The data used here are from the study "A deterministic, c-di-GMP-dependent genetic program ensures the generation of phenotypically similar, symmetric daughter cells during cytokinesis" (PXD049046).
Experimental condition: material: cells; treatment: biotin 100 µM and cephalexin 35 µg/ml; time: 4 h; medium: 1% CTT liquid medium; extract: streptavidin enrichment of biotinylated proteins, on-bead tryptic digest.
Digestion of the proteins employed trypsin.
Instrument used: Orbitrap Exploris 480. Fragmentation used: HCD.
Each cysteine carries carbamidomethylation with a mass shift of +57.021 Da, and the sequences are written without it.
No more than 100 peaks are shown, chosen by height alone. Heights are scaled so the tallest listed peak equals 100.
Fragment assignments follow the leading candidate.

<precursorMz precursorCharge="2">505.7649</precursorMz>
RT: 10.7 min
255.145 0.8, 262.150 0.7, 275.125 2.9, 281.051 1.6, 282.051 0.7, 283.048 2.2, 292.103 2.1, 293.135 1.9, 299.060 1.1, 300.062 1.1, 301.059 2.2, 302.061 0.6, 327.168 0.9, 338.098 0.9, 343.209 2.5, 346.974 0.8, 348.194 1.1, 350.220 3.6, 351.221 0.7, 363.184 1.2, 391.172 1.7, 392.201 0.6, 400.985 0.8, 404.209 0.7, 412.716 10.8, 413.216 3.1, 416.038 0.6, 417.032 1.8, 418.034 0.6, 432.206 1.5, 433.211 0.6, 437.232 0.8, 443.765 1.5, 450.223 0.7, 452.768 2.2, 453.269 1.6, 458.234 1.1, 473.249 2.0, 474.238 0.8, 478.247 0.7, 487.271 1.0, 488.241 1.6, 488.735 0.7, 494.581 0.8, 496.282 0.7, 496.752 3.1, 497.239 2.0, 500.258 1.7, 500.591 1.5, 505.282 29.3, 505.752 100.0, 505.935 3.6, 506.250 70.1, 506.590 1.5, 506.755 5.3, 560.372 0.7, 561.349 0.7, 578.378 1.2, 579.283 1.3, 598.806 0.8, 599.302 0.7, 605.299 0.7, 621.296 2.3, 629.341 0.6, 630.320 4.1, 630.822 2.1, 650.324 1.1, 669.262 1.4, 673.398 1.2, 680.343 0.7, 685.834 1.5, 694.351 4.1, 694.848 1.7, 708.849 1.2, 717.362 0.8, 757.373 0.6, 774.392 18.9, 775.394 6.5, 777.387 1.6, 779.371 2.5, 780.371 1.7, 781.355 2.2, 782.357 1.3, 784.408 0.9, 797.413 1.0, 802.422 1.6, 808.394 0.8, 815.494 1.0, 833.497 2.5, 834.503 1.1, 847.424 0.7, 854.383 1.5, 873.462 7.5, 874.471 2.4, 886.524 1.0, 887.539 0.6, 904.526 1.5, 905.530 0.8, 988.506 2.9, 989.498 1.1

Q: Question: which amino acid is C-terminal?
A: R = arginine.

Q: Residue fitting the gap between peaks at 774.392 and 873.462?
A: The spacing comes out at 99.070. That corresponds to valine (V), residue mass 99.068.

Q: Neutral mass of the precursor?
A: Take the m/z, subtract 1.00728, multiply what remains by 2, and you get 1009.515 Da.

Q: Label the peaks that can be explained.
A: 262.15: y2 | 437.23: y6²⁺ | 496.75: parent-H2O²⁺ | 497.24: parent-NH3²⁺ | 630.32: b4-H2O | 717.36: y4 | 757.37: y5-NH3 | 774.39: y5 | 775.39: y5+i | 873.46: y6 | 874.47: y6+i

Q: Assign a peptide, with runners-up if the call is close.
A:
1. HVGK(+226.08)TSR [90%]

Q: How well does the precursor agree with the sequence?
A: A theoretical m/z of 505.7636 puts the error at +2.5 ppm.

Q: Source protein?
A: Dps family protein (MXAN_1562, Q1DC09), residues 84 to 90.

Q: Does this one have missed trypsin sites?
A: It has none.